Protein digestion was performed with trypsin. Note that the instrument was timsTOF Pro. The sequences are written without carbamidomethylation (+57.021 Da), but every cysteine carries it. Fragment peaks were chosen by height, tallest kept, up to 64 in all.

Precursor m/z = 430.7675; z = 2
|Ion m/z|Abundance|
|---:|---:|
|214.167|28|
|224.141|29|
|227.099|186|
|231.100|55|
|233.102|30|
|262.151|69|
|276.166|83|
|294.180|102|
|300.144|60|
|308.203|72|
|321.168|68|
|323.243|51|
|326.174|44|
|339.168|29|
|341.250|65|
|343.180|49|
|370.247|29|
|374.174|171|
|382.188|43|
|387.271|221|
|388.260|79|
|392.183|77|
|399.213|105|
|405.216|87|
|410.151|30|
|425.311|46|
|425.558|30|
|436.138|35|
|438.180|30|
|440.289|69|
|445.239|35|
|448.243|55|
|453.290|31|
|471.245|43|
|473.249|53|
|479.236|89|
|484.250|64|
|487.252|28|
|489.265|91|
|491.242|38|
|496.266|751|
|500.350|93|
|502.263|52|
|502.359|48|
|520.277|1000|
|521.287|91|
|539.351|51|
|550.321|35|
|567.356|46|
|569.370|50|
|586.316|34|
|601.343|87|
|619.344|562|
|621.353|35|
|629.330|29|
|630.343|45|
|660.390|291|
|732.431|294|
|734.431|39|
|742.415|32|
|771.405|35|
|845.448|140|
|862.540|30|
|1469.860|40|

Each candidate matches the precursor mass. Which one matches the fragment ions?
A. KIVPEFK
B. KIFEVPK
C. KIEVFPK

A, peptide KIVPEFK. Totals of matched b and y ions: 6 for A, 2 for B and 2 for C.

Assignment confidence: high
Explained peaks:
294.180  y2
520.277  y4
619.344  y5
732.431  y6
341.250  b3
567.356  b5
405.216  y3-H2O
502.263  y4-H2O
601.343  y5-H2O
323.243  b3-H2O
550.321  b5-NH3
539.351  a5
374.174  internal PEF